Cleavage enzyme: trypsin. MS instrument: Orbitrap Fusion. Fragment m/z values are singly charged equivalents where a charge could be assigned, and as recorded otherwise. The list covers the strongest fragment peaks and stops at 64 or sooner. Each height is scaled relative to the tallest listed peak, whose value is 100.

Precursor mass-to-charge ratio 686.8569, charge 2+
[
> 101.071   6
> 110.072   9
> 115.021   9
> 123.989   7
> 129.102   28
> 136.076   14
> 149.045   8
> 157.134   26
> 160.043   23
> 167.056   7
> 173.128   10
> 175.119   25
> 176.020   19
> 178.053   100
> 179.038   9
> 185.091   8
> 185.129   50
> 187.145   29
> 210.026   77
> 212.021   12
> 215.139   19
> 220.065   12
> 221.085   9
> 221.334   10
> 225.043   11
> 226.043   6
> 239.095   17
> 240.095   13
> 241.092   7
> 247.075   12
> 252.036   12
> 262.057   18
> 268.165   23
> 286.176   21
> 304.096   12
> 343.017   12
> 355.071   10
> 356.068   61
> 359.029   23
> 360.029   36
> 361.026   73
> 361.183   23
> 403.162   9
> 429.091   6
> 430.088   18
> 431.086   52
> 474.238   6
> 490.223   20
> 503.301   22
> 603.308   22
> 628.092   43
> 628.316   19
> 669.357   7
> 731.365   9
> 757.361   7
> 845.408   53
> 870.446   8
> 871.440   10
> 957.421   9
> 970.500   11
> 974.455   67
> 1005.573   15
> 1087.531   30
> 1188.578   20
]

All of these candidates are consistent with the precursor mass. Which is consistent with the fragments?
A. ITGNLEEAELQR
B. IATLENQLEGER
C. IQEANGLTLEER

Option: B; peptide: IATLENQLEGER. Count the b and y ions that match: 3 for A, 11 for B and 1 for C.

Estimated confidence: 99%
Interpreted peaks: 974.46 [y8], 845.41 [y7], 185.13 [b2], 1087.53 [y9], 157.13 [a2], 175.12 [y1], 268.17 [b3-H2O], 361.18 [y3], 603.31 [y5], 286.18 [b3], 1188.58 [y10], 490.22 [y4], 731.37 [y6], 957.42 [y8-NH3], 101.07 [Q immonium]